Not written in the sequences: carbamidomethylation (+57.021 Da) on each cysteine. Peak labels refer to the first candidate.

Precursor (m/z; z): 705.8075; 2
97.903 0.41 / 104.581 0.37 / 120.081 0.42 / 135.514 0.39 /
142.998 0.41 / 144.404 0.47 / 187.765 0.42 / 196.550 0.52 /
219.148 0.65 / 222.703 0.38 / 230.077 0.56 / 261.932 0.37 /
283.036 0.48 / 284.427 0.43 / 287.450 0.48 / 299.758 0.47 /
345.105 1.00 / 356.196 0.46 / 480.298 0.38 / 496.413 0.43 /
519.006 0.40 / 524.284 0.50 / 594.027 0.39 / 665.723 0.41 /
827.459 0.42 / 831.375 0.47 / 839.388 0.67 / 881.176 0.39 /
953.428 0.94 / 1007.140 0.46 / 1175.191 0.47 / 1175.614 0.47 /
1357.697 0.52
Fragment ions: 524.28 y4; 839.39 y7 +AED; 953.43 y8 +N; 230.08 b2 +ND; 345.11 b3 +D
Peptide: NDDLNAEDVYSR (fairly confident)
Mods: none; Calculated mass: 1409.6059 Da; Error: -3.9 ppm; Explained intensity: 23%; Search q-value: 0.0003; From protein: Lanosterol 14-alpha demethylase (CYP51A1, A0A671VX77); Position in protein: 119-130; Species: Sparus aurata; Measured neutral mass: 1409.600 Da; Residues whose order the peaks leave open: N1-D2, A6-D8, V9-R12

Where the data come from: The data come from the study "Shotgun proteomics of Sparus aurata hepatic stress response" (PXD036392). Derived from Sparus aurata. The sample: material: liver; trial: net handling; time: 45 days. Protease for the digest: trypsin. Data were collected on Q Exactive.